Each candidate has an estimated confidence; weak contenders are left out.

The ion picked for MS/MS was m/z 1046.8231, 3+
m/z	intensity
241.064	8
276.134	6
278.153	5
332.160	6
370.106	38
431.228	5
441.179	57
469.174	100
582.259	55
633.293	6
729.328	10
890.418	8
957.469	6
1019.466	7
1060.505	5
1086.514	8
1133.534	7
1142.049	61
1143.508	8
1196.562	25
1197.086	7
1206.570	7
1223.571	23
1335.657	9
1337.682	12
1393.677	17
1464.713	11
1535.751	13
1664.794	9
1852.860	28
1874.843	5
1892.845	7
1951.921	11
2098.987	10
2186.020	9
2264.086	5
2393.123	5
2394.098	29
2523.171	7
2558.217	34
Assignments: nothing assigned
Top candidate: no confident match

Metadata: The sample under study is from Arabidopsis thaliana. The sample: strain: Col-0; material: root; treatment: biotin 150 µM, 1 h; extract: streptavidin pull-down of biotinylated proteins. Proteolysis was carried out with trypsin. The instrument was Q Exactive HF. Peaks come from MaxQuant's processed lists, in which most multiply charged fragments are given as 1+.